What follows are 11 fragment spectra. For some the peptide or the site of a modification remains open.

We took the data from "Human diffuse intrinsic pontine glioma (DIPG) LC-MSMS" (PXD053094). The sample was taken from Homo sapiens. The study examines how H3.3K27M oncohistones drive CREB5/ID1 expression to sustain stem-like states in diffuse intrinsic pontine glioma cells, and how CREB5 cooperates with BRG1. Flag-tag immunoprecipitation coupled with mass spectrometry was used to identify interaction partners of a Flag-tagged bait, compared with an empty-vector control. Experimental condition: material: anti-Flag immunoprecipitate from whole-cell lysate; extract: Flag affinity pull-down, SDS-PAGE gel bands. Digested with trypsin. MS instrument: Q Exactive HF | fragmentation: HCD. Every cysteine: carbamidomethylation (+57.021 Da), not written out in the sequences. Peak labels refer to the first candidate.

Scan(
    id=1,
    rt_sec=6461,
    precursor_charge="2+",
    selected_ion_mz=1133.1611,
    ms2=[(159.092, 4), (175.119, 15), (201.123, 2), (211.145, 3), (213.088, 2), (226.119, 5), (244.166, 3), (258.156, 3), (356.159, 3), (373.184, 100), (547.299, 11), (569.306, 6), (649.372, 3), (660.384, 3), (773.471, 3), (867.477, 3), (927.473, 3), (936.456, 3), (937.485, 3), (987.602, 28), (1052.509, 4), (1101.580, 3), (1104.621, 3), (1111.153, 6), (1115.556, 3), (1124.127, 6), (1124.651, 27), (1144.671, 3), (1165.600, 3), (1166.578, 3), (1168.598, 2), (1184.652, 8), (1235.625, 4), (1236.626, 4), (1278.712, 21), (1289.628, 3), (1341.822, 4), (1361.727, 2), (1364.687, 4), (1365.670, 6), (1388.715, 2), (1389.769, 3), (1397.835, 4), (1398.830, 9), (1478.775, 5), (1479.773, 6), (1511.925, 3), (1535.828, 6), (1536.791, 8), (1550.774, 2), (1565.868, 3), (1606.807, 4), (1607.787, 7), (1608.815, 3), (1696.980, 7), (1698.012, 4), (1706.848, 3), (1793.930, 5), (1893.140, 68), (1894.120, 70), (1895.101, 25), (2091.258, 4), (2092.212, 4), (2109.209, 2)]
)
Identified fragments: 175.119 [y1 +R] | 987.602 [y8] | 1696.980 [y15] | 1893.140 [y17 +PV] | 2109.209 [y19 +TD] | 258.156 [b2 +RT] | 373.184 [b3 +D] | 569.306 [b5 +PV] | 1278.712 [b12] | 1565.868 [b15 +SLS] | 356.159 [b3-NH3] | 867.477 [b16-H2O++] | 1124.651 [precursor-NH3++] | 201.123 [VT internal] | 213.088 [DP internal] | 159.092 [immonium W]
Assignment: RTDPVPVTIALDSLSWLLLR
Reliability: 0.90
Alternative assignments: none in contention
Mods: none | Residues whose order the peaks leave open: P4-V5, P6-D12, S13-S15, W16-L19

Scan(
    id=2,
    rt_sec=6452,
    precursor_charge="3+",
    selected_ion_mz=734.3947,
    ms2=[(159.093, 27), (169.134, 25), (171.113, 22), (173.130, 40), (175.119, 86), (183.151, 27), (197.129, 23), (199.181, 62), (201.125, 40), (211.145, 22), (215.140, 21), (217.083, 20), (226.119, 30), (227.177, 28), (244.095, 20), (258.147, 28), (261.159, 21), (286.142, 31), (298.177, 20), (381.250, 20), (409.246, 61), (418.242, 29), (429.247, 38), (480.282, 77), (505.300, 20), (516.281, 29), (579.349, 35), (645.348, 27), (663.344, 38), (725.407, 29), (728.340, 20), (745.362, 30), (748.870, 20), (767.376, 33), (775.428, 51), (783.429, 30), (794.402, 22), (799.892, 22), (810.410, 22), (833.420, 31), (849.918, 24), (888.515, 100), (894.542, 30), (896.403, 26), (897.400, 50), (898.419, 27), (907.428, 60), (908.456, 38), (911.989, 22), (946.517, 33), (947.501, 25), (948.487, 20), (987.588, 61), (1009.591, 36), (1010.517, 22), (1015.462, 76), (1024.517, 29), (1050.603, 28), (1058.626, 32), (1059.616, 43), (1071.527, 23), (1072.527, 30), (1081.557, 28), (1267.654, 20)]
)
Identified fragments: 261.159 [y2 +NK] | 429.247 [y4 +PA] | 516.281 [y5 +S] | 663.344 [y6 +F] | 810.410 [y7 +F] | 1071.527 [y9 +FN] | 1267.654 [y11 +PV] | 645.348 [y6-H2O] | 907.428 [y8-NH3] | 849.918 [y15-NH3++] | 298.177 [b3-H2O] | 1072.527 [y9 isotope]
Assignment: TTLLGTIFSPVFNFFSPANK
Reliability: 0.90
Alternative assignments: none in contention
Mods: none | Residues whose order the peaks leave open: T1-S9, P10-V11, F12-N13, P17-A18, N19-K20

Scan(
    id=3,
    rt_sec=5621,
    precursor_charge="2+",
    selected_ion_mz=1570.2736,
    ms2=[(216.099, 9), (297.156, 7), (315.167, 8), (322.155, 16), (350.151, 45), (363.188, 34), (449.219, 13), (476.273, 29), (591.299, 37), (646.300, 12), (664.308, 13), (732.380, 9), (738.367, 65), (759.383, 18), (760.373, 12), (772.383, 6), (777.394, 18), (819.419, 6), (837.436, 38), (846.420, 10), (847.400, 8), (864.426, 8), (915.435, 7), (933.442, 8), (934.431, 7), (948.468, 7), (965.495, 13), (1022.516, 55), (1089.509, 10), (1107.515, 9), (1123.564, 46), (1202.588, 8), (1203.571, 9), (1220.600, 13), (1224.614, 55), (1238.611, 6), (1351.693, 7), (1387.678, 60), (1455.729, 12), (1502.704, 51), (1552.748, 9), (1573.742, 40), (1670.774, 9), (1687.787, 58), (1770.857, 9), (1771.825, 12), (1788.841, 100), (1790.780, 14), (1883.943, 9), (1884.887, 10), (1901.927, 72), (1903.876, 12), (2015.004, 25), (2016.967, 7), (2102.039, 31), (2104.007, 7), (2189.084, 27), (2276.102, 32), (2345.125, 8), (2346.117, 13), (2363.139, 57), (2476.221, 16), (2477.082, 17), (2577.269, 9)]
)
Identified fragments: 363.188 [y3 +SEK] | 476.273 [y4 +L] | 591.299 [y5 +D] | 738.367 [y6 +F] | 837.436 [y7 +V] | 965.495 [y8 +Q] | 1022.516 [y9 +G] | 1123.564 [y10 +T] | 1224.614 [y11 +T] | 1387.678 [y12 +Y] | 1502.704 [y13 +D] | 1573.742 [y14 +A] | 1687.787 [y15 +N] | 1788.841 [y16 +T] | 1901.927 [y17 +L] | 2015.004 [y18 +L] | 2102.039 [y19 +S] | 2189.084 [y20 +S] | 2276.102 [y21 +S] | 2363.139 [y22 +S] | 2476.221 [y23 +L] | 2577.269 [y24 +T] | 350.151 [b2 +YW] | 449.219 [b3 +V] | 664.308 [b5 +NT] | 777.394 [b6 +L] | 864.426 [b7 +S] | 1238.611 [b11] | 1351.693 [b12 +L] | 2016.967 [b18] | 819.419 [y7-H2O] | 948.468 [y8-NH3] | 1670.774 [y15-NH3] | 1884.887 [y17-NH3] | 2345.125 [y22-H2O] | 2346.117 [y22-NH3] | 646.300 [b5-H2O] | 759.383 [b6-H2O] | 760.373 [b6-NH3] | 846.420 [b7-H2O] | 847.400 [b7-NH3] | 933.442 [b8-H2O] | 934.431 [b8-NH3] | 1107.515 [b10-H2O] | 1220.600 [b11-H2O] | 322.155 [a2] | 216.099 [NT internal] | 297.156 [VNT-H2O internal] | 315.167 [VNT internal]
Assignment: YWVNTLSSSSLLTNADYTTGQVFDLSEK
Reliability: 0.99
Alternative assignments: none in contention
Mods: none | Residues whose order the peaks leave open: Y1-W2, S26-K28

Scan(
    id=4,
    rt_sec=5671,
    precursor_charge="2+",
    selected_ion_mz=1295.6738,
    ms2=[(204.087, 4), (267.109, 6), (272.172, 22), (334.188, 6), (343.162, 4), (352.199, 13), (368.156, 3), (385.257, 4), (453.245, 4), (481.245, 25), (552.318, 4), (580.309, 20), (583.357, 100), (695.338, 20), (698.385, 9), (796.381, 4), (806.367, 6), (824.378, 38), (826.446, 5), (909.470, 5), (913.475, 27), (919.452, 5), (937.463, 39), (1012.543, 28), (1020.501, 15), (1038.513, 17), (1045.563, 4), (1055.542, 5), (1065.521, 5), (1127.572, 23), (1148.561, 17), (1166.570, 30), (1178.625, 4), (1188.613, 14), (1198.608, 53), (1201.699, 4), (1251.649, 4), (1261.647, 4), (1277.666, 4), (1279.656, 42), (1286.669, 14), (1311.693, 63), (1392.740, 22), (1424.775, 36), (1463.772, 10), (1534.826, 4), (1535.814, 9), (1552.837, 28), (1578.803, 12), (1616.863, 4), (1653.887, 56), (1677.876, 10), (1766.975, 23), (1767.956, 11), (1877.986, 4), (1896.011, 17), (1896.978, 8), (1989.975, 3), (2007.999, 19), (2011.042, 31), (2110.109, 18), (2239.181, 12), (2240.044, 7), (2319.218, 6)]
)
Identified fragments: 272.172 [y2 +PR] | 385.257 [y3 +L] | 583.357 [y5 +PT] | 698.385 [y6 +D] | 826.446 [y7 +Q] | 913.475 [y8 +S] | 1012.543 [y9 +V] | 1127.572 [y10 +D] | 1198.608 [y11 +A] | 1311.693 [y12 +I] | 1424.775 [y13 +I] | 1552.837 [y14 +Q] | 1653.887 [y15 +T] | 1766.975 [y16 +L] | 1896.011 [y17 +E] | 2011.042 [y18 +D] | 2110.109 [y19 +V] | 1188.613 [y21++ +HE] | 352.199 [b3 +ITH] | 481.245 [b4 +E] | 580.309 [b5 +V] | 695.338 [b6 +D] | 824.378 [b7 +E] | 937.463 [b8 +L] | 1038.513 [b9 +T] | 1166.570 [b10 +Q] | 1279.656 [b11 +I] | 1392.740 [b12 +I] | 1463.772 [b13 +A] | 1578.803 [b14 +D] | 1677.876 [b15 +V] | 2007.999 [b18 +SQD] | 1534.826 [y14-H2O] | 1535.814 [y14-NH3] | 1877.986 [y17-H2O] | 334.188 [b3-H2O] | 806.367 [b7-H2O] | 919.452 [b8-H2O] | 1020.501 [b9-H2O] | 1148.561 [b10-H2O] | 1261.647 [b11-H2O] | 1989.975 [b18-H2O] | 453.245 [a4] | 552.318 [a5] | 796.381 [a7] | 909.470 [a8] | 1286.669 [precursor-H2O++] | 267.109 [HE internal] | 368.156 [THE internal]
Assignment: ITHEVDELTQIIADVSQDPTLPR
Reliability: 0.99
Alternative assignments: none in contention
Mods: none | Residues whose order the peaks leave open: I1-T2, P19-T20, P22-R23

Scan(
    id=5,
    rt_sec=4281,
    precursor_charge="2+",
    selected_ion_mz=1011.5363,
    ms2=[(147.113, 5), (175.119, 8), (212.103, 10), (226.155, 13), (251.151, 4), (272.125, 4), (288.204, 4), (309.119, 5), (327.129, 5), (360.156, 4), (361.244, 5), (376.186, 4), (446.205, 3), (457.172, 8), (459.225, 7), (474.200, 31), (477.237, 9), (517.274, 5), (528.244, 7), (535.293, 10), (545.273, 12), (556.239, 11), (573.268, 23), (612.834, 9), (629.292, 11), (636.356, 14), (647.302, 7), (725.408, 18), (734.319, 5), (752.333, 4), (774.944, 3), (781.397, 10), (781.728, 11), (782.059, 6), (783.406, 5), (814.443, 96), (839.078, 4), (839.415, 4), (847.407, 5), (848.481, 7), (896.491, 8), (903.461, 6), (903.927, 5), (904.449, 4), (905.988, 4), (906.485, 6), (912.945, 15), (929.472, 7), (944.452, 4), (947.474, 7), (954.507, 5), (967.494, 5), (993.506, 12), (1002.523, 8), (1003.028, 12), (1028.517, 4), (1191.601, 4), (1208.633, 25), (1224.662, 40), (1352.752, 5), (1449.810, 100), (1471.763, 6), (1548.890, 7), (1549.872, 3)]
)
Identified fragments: 175.119 [y1 +R] | 517.274 [y5] | 814.443 [y8 +PSI] | 929.472 [y9 +D] | 1224.662 [y12 +PVV] | 612.834 [y12++] | 1352.752 [y13 +K] | 1449.810 [y14 +P] | 725.408 [y14++] | 1548.890 [y15 +V] | 774.944 [y15++] | 848.481 [y16++ +F] | 905.988 [y17++ +D] | 212.103 [b2 +NP] | 327.129 [b3 +D] | 474.200 [b4 +F] | 573.268 [b5 +V] | 1208.633 [b11] | 309.119 [b3-H2O] | 457.172 [b4-NH3] | 556.239 [b5-NH3] | 781.397 [b7-NH3] | 1191.601 [b11-NH3] | 446.205 [a4] | 545.273 [a5] | 1003.028 [precursor-NH3++] | 226.155 [PK internal] | 272.125 [PSS internal] | 360.156 [PDF internal] | 459.225 [PDFV internal] | 906.485 [y17++ isotope]
Assignment: NPDFVPKPVVDPSIAPSSR
Reliability: 0.99
Alternative assignments: none in contention
Mods: none | Residues whose order the peaks leave open: N1-P2, P8-V10, P12-I14, A15-S18

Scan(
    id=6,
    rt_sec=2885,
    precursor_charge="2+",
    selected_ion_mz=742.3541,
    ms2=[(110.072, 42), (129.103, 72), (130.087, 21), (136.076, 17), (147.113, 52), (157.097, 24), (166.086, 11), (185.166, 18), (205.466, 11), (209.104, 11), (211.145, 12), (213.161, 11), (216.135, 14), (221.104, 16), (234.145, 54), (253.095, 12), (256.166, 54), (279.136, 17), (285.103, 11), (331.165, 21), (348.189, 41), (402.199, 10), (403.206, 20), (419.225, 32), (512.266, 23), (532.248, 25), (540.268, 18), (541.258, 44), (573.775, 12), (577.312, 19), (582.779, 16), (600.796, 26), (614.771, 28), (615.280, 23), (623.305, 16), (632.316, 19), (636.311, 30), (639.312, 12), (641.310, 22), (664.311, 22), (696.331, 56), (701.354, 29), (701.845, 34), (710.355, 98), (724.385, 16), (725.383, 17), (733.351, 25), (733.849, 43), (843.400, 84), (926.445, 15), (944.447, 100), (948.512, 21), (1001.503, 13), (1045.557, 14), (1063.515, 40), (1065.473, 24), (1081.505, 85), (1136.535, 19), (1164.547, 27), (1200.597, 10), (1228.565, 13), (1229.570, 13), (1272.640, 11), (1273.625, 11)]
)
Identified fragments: 147.113 [y1 +K] | 234.145 [y2 +S] | 348.189 [y3 +N] | 419.225 [y4 +A] | 639.312 [y6 +GY] | 696.331 [y7 +G] | 843.400 [y8 +F] | 944.447 [y9 +T] | 1081.505 [y10 +H] | 541.258 [y10++] | 614.771 [y11++ +M(+15.99)] | 664.311 [y12++ +V] | 157.097 [b2 +GV] | 256.166 [b3 +V] | 403.206 [b4 +M(+15.99)] | 540.268 [b5 +H] | 641.310 [b6 +T] | 1065.473 [b10] | 1136.535 [b11 +A] | 130.087 [y1-NH3] | 216.135 [y2-H2O] | 331.165 [y3-NH3] | 402.199 [y4-NH3] | 926.445 [y9-H2O] | 532.248 [y10-H2O++] | 1164.547 [y11-CH4SO] | 582.779 [y11-CH4SO++] | 577.312 [b6-CH4SO] | 623.305 [b6-H2O] | 129.103 [a2] | 512.266 [a5] | 710.355 [precursor-CH4SO++] | 733.351 [precursor-H2O++] | 733.849 [precursor-NH3++] | 285.103 [M(+15.99)H internal] | 110.072 [immonium H] | 136.076 [immonium Y]
Assignment: GVVM(+15.99)HTFGGYANSK
Reliability: 0.99
Alternative assignments: none in contention
Mods: oxidation on M4 | Residues whose order the peaks leave open: G1-V2, G9-Y10

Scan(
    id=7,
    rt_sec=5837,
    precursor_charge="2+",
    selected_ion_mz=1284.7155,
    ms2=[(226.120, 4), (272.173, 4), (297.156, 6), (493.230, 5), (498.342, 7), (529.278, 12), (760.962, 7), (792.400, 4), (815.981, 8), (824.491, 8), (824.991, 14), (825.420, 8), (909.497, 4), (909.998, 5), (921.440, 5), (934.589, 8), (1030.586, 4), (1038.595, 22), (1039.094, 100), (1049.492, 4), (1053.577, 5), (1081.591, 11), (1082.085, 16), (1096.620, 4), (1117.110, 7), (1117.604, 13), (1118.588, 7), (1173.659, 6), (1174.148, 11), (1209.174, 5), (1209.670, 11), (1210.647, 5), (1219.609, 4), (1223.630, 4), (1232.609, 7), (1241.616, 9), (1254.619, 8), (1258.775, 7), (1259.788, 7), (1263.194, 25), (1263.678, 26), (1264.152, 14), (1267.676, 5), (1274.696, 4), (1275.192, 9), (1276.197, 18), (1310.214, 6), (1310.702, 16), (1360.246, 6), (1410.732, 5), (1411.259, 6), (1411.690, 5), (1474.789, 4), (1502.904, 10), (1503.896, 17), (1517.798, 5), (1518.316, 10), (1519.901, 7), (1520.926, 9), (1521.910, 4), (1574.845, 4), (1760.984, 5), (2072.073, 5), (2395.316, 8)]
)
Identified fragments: 498.342 [y4] | 1519.901 [y14] | 824.491 [y15++ +Q] | 1038.595 [y18++ +WLE] | 493.230 [b4] | 792.400 [b6 +WL] | 921.440 [b7 +E] | 1049.492 [b8 +Q] | 934.589 [y8-NH3] | 1258.775 [y12-NH3] | 1502.904 [y14-NH3] | 815.981 [y15-NH3++] | 1276.197 [precursor-NH3++] | 824.991 [y15++ isotope] | 1259.788 [y12-NH3 isotope] | 1503.896 [y14-NH3 isotope]
Assignment: TYLDWLEQPFPGAVPSLRPLLR
Reliability: 0.60
Alternative assignments: none in contention

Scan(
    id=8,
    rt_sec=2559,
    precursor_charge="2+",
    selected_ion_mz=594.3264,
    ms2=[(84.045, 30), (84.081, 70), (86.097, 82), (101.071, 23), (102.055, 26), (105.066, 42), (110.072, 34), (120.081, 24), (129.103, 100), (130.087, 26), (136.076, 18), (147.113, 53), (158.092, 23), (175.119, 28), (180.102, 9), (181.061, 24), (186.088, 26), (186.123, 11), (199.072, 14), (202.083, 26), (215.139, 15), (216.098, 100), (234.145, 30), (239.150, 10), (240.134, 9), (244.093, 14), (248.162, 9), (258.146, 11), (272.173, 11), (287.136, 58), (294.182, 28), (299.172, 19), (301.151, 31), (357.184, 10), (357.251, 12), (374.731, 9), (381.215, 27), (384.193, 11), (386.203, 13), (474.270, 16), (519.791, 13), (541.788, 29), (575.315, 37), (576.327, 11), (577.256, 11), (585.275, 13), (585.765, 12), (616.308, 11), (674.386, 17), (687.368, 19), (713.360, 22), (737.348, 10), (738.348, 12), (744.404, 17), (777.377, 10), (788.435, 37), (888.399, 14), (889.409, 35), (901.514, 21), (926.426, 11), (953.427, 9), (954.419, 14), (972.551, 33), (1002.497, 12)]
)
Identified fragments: 147.113 [y1 +K] | 474.270 [y4 +AQQ] | 575.315 [y5 +T] | 674.386 [y6 +V] | 788.435 [y7 +N] | 901.514 [y8 +L] | 972.551 [y9 +A] | 216.098 [b2 +SQ] | 287.136 [b3 +A] | 129.103 [y1-H2O] | 130.087 [y1-NH3] | 258.146 [y2-NH3] | 386.203 [y3-NH3] | 199.072 [b2-NH3] | 299.172 [ALN internal] | 301.151 [TAQ internal] | 84.045 [immonium Q-NH3] | 84.081 [immonium K-NH3] | 86.097 [immonium L/I] | 101.071 [immonium Q]
Assignment: SQALNVTAQQK
Reliability: 0.99
Alternative assignments: none in contention
Mods: none | Residues whose order the peaks leave open: S1-Q2, A8-Q10

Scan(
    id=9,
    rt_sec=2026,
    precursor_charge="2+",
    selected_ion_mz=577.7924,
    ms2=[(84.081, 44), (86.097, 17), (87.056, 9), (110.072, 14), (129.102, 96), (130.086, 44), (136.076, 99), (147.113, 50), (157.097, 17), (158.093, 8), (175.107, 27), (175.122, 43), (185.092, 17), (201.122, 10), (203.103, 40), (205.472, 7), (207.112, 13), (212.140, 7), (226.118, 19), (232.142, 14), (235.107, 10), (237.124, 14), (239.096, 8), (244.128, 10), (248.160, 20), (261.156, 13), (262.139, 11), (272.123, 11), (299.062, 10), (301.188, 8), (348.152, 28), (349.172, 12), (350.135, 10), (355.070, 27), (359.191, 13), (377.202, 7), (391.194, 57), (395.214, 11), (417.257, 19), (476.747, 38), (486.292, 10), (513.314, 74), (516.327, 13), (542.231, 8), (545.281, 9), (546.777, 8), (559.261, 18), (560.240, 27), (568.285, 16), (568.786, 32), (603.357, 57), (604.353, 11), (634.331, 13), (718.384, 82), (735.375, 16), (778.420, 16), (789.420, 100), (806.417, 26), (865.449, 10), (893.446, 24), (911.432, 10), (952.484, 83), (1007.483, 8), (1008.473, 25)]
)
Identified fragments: 147.113 [y1 +K] | 262.139 [y2 +D] | 349.172 [y3 +S] | 244.128 [b2 +KD] | 806.417 [b7] | 893.446 [b8 +S] | 1008.473 [b9 +D] | 129.102 [y1-H2O] | 130.086 [y1-NH3] | 226.118 [b2-H2O] | 778.420 [a7] | 865.449 [a8] | 568.786 [precursor-H2O++] | 84.081 [immonium K-NH3]
Assignment: KDSRTAFSDK
Reliability: 0.90
Alternative assignments: none in contention
Mods: none | Residues whose order the peaks leave open: K1-D2, S3-F7

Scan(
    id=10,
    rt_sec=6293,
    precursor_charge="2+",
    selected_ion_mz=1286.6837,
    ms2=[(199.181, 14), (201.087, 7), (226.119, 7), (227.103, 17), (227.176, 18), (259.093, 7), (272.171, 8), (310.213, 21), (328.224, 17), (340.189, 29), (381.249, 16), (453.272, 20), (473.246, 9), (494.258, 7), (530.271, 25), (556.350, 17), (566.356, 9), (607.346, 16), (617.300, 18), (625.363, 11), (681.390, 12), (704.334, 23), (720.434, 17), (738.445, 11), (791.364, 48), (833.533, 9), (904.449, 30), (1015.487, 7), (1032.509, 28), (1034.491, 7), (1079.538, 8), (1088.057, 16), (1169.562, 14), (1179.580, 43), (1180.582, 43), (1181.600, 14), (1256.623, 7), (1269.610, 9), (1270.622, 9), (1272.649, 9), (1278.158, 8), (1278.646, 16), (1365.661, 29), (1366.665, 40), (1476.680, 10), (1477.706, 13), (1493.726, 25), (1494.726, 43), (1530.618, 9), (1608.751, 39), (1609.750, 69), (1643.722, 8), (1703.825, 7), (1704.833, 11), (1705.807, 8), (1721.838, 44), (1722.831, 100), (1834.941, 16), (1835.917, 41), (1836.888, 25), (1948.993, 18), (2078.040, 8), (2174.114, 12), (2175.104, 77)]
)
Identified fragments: 473.246 [y4] | 530.271 [y5 +G] | 617.300 [y6 +S] | 704.334 [y7 +S] | 791.364 [y8 +S] | 904.449 [y9 +L] | 1032.509 [y10 +Q] | 1179.580 [y11 +F] | 1365.661 [y12 +W] | 1493.726 [y13 +Q] | 1608.751 [y14 +D] | 1721.838 [y15 +L] | 1834.941 [y16 +I] | 2174.114 [y19 +PEL] | 227.176 [b2 +LL] | 328.224 [b3 +T] | 625.363 [b6 +APE] | 738.445 [b7 +L] | 1015.487 [y10-NH3] | 1476.680 [y13-NH3] | 1703.825 [y15-H2O] | 310.213 [b3-H2O] | 381.249 [b4-H2O] | 607.346 [b6-H2O] | 720.434 [b7-H2O] | 199.181 [a2] | 1278.158 [precursor-NH3++] | 227.103 [PE internal] | 340.189 [PEL internal] | 453.272 [PELI internal] | 566.356 [PELIL internal] | 681.390 [PELILD internal] | 1180.582 [y11 isotope] | 1366.665 [y12 isotope] | 1494.726 [y13 isotope] | 1609.750 [y14 isotope] | 1704.833 [y15-H2O isotope]
Assignment: LLTAPELILDQWFQLSSSGPNSR
Reliability: 0.99
Alternative assignments: none in contention
Mods: none | Residues whose order the peaks leave open: P5-E6, P20-R23

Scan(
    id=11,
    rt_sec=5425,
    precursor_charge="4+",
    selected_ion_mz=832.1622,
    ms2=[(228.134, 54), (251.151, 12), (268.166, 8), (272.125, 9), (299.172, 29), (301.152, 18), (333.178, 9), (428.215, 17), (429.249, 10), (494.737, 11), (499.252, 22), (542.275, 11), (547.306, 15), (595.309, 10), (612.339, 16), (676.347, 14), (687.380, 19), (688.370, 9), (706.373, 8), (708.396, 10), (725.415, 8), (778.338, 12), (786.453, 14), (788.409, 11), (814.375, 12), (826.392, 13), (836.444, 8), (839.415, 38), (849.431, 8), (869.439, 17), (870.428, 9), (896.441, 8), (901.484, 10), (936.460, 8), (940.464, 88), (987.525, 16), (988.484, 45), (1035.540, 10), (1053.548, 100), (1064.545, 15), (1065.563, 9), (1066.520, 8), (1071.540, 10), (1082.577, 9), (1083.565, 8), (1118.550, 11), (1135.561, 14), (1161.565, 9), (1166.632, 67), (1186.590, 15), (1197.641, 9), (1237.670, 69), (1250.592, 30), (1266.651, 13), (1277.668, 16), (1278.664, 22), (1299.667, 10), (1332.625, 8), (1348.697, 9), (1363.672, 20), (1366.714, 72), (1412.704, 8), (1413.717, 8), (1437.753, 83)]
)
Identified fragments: 778.338 [y6] | 988.484 [y8 +PL] | 494.737 [y8++] | 1332.625 [y12] | 1064.545 [b10] | 896.441 [b17-H2O++]
Assignment: LTPRPSPSPMIESTPMSIAGDATPLLDEMDR
Reliability: 0.60
Alternative assignments: none in contention